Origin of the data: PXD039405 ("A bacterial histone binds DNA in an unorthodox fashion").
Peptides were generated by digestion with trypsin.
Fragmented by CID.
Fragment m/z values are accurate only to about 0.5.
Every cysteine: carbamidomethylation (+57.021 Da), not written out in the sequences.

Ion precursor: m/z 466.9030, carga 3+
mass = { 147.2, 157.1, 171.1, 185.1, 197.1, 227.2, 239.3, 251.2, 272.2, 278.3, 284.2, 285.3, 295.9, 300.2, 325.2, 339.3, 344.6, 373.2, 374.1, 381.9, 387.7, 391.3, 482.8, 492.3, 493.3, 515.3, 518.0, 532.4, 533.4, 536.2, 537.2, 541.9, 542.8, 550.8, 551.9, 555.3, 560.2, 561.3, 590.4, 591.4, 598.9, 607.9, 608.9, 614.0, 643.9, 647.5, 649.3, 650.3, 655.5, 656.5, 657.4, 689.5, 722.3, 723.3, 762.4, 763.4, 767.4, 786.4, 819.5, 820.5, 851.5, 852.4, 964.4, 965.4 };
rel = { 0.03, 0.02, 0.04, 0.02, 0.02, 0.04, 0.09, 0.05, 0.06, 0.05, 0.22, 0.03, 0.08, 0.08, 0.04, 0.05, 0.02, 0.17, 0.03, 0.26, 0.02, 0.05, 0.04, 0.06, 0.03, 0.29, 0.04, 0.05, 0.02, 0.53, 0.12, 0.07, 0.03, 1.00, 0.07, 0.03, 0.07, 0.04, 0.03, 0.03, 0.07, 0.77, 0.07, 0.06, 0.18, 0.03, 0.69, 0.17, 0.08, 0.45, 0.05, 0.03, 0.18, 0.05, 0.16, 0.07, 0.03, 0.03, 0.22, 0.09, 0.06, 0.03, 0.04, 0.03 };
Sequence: SPLHLEDDTIMK
Reliability: confident, 99%
Modified residues: none; Elemental formula: C60H99N15O21S; Bond coverage: 10 of 11; Observed mass: 1397.687 Da
Identified fragments: {"y9++": 550.8, "y10++": 607.9, "y11++": 656.5, "y6+": 722.3, "y3-H2O+": 373.2, "y7+": 851.5, "y4+": 492.3, "y3+": 391.3, "b6++": 339.3, "y2+": 278.3, "y6+ isotope": 723.3, "y8++": 482.8, "y8+": 964.4, "y8+ isotope": 965.4, "y3-H2O+ isotope": 374.1, "y1+": 147.2, "y7+ isotope": 852.4, "a2+": 157.1, "b2+": 185.1}